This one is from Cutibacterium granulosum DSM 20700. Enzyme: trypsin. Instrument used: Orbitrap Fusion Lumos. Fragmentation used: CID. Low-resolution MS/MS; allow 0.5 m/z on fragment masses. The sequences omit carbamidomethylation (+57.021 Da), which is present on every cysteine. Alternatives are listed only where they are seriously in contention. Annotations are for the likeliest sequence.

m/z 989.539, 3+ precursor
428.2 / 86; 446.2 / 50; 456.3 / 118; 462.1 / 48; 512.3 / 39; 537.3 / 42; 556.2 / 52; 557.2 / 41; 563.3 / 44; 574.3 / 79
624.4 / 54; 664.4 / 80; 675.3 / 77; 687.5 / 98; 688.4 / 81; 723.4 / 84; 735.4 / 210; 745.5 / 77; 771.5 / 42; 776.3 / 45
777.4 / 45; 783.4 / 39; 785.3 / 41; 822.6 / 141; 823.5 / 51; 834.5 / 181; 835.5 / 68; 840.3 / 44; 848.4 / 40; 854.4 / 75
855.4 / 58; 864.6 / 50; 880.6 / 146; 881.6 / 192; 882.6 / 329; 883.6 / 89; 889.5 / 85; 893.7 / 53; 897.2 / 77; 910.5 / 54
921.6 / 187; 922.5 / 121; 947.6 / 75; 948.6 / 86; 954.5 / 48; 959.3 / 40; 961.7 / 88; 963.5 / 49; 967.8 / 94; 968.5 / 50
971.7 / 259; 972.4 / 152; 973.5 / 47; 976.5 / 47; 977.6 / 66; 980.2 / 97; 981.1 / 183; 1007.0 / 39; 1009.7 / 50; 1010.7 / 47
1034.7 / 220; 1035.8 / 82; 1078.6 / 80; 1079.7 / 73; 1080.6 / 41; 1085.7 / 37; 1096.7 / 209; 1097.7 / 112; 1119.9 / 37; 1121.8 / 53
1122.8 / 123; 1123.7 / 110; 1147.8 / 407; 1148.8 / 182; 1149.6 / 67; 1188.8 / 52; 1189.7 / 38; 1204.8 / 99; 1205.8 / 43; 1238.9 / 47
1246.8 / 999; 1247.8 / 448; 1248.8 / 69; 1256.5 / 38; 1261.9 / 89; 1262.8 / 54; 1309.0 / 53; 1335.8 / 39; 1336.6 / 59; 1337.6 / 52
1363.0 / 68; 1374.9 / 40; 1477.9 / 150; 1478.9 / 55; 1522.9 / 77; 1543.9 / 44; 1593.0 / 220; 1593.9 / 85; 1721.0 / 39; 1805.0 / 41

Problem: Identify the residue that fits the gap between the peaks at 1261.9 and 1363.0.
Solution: Subtraction gives 101.1, which matches the residue mass of threonine (T) (101.0).

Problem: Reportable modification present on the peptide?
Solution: No, nothing to report.

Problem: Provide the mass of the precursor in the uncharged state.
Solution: Computed: 2965.595 Da. Method: (m/z − 1.00728) × 3.

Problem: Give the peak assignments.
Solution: 456.3 = b(4), 563.3 = y(5), 624.4 = b(6), 664.4 = y(6), 723.4 = b(7), 735.4 = y(7), 745.5 = y(14)^2+, 822.6 = b(8), 823.5 = b(8) 13C, 834.5 = y(8), 835.5 = y(8) 13C, 910.5 = y(18)^2+, 921.6 = b(9), 922.5 = b(9) 13C, 947.6 = y(9), 1034.7 = b(10), 1035.8 = b(10) 13C, 1078.6 = y(10), 1122.8 = y(22)^2+, 1147.8 = b(11), 1148.8 = b(11) 13C, 1204.8 = b(12), 1205.8 = b(12) 13C, 1246.8 = y(12), 1247.8 = y(12) 13C, 1261.9 = b(13), 1262.8 = b(13) 13C, 1363.0 = b(14), 1374.9 = y(13), 1477.9 = b(15), 1478.9 = b(15) 13C, 1593.0 = b(16), 1593.9 = b(16) 13C, 1721.0 = b(17)

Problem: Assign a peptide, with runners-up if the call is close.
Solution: VAERPAVVVLIGGTDDKPAMIVATTESAR
Posterior probability: 99%